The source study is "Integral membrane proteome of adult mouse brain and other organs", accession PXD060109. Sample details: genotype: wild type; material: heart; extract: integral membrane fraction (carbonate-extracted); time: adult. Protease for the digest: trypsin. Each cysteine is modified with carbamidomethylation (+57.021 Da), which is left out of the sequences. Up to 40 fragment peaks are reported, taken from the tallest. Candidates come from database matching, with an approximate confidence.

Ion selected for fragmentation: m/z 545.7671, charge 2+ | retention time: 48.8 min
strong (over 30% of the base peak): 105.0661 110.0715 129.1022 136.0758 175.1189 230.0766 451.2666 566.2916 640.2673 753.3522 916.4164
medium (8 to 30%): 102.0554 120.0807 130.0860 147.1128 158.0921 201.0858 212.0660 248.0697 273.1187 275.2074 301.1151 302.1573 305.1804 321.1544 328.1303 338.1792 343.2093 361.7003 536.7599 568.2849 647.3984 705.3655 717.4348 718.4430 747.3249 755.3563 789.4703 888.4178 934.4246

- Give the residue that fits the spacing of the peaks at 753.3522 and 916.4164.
  Subtraction gives 163.0642, which matches the residue mass of tyrosine (Y) (163.0633).

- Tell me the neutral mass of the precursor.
  Multiplying (m/z − 1.00728) by 2 gives a neutral mass of 1089.520 Da.

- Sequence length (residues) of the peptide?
  It has 9 residues.

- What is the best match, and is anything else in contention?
  * (pyro)-QGAERDLYR - high, 99%

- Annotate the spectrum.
  y1 +R (175.12); y2 +Y (338.18); y3 +L (451.27); y4 +D (566.29); y5^2+ +R (361.70); b6 (640.27); b7 +L (753.35); b8 +Y (916.42); y1-17 (158.09); y2-17 (321.15); y5-17 (705.37); a8 (888.42); parent-18^2+ (536.76); internal-AE (201.09); immonium E (102.06); immonium Y (136.08)

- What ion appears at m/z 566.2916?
  m/z 566.2916 is identified as y4, representing the last 4 residues (DLYR), charge 1+.

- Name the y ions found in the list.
  y1, y2, y3, y4 and y5.

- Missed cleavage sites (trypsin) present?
  Total missed: 1 (after R5).

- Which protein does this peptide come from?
  Mitochondrial fission process protein 1 (Mtfp1, Q9CRB8), residues 7 to 15.